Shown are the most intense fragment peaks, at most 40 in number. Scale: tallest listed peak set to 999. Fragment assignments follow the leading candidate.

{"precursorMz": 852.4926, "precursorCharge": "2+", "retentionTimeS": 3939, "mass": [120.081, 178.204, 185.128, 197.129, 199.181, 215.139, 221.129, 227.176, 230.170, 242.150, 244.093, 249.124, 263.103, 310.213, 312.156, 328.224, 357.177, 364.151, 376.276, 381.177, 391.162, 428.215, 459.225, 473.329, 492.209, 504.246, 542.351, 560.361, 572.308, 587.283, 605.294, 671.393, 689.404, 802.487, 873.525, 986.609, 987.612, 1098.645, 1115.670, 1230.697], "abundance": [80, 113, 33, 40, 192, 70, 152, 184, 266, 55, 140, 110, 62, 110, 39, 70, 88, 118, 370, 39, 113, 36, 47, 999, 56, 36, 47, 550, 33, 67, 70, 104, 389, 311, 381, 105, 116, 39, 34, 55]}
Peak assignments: [(376.276, "y(1) +K[TMT6plex]"), (473.329, "y(2) +P"), (560.361, "y(3) +S"), (689.404, "y(4) +E"), (802.487, "y(5) +L"), (873.525, "y(6) +A"), (986.609, "y(7) +L"), (227.176, "b(2) +IL"), (328.224, "b(3) +T"), (542.351, "y(3)-18"), (671.393, "y(4)-18"), (310.213, "b(3)-18"), (572.308, "b(5)-18"), (199.181, "a(2)"), (185.128, "internal-LA"), (197.129, "internal-LT-18"), (215.139, "internal-LT"), (221.129, "internal-TF-28"), (242.150, "internal-QL"), (244.093, "internal-DQ"), (249.124, "internal-TF"), (263.103, "internal-FD"), (357.177, "internal-DQL"), (364.151, "internal-TFD"), (391.162, "internal-FDQ"), (428.215, "internal-DQLA"), (492.209, "internal-TFDQ"), (504.246, "internal-FDQL"), (120.081, "imm F"), (230.170, "cleaved tag"), (987.612, "y(7) 13C")]
Likeliest peptide: ILTFDQLALESPK[TMT6plex] (high, 99%)
Mods: a TMT 6/10/11-plex tag on K13; Calculated mass: 1702.9708 Da; Backbone bonds with an ion: 9 of 12; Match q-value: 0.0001; Source protein: Large ribosomal subunit protein eL18 (Rpl18, P35980); Protein's organism: Mus musculus; Precursor neutral mass: 1702.971 Da; Order taken from the database: F4-Q6

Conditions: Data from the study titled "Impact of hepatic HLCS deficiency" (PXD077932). Taxonomy: Mus musculus. Experimental condition: run type: fraction series; material: liver; genotype: Hlcs floxed; time: 24 h fasted; tmt mix: eGFP-injected control and iCre-injected Hlcs liver knockout; fraction: 7. Proteins were cut into peptides with trypsin. The measurements used Orbitrap Fusion Lumos as the mass spectrometer and HCD for fragmentation.